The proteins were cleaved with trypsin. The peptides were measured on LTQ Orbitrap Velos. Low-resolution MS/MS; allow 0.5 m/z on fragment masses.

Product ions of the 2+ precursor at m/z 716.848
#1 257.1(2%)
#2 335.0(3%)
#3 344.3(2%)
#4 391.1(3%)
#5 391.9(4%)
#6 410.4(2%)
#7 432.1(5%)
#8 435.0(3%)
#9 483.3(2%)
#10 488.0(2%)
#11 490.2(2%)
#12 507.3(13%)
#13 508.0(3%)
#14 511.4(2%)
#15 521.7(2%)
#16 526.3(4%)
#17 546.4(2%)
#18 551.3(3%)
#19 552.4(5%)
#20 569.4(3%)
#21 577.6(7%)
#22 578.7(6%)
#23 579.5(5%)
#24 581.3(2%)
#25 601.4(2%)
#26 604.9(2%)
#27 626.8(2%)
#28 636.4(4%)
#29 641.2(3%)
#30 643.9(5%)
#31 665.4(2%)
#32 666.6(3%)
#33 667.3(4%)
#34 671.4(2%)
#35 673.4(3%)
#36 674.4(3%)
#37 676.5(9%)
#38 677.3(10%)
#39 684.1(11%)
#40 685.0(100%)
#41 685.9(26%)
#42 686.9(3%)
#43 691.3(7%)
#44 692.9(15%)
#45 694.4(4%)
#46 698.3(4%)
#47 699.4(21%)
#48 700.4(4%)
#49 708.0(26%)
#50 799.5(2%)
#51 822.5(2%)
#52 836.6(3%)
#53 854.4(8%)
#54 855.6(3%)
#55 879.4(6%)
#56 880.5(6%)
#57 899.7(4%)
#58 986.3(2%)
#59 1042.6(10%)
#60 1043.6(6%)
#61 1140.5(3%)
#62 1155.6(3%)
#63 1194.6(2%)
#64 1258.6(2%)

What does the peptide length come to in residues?
It contains 11 residues.

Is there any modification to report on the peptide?
Yes, list oxidation on M8.

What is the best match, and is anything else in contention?
YNLYGKDM(+15.99)KER (99%)

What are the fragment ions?
526.3 is a_4; 579.5 is y_4; 676.5 is y_5-H2O; 677.3 is y_5-NH3; 694.4 is y_5; 708.0 is p-H2O(2+); 822.5 is y_6; 836.6 is b_7-H2O; 854.4 is b_7; 855.6 is b_7+i; 879.4 is y_7; 1042.6 is y_8; 1043.6 is y_8+i; 1155.6 is y_9; 1258.6 is b_10

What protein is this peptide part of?
Glutathione S-transferase alpha-3 (Gsta3, P04904), residues 79 to 89 (shared; other genes: 2).

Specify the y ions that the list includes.
y4, y5, y6, y7, y8 and y9.

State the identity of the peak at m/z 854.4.
The ion at m/z 854.4 is b_7, corresponding to the first 7 residues (YNLYGKD), charge 1+.